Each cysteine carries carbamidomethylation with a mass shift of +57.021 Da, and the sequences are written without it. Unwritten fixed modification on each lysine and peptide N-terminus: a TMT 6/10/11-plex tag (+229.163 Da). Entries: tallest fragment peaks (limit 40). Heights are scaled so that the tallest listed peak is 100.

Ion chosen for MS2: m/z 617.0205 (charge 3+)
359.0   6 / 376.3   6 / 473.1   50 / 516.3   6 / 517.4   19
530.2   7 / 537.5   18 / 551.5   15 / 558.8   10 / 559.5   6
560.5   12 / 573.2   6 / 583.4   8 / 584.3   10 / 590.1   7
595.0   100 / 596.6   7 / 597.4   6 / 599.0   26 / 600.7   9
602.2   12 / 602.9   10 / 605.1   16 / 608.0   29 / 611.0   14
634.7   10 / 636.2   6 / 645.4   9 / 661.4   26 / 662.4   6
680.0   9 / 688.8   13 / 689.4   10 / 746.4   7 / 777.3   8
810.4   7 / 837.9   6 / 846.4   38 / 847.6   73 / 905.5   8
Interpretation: EKVEEDTSPK
Assignment confidence: confident
Mods: only the fixed ones; Molecular formula: C72[13C]12H140N15[15N]3O27; Intensity explained: 42%; Backbone bonds with an ion: 6 of 9; Protein: Chromatin assembly factor 1 subunit A (Chaf1a, Q9QWF0); Precursor neutral mass: 1848.040 Da
Fragment assignments: 595.0 b6++, 473.1 y2 or b4++, 661.4 y4, 537.5 b5++, 611.0 prec-H2O+++, 688.8 b8++, 560.5 y3, 645.4 b7++, 680.0 b8-H2O++, 905.5 y6, 662.4 y4 isotope, 376.3 y1

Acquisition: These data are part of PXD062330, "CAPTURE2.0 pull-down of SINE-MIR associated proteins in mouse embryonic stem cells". The material is from Mus musculus. Recorded for this sample: strain: embryonic stem cells; material: cells; extract: CAPTURE2.0 biotin pull-down (biotinylated dCas9 with MIR-targeting sgRNAs). Peptides were produced with trypsin as the protease. The spectra come from Orbitrap Eclipse, and fragmentation was by CID. Fragment m/z values are accurate only to about 0.5.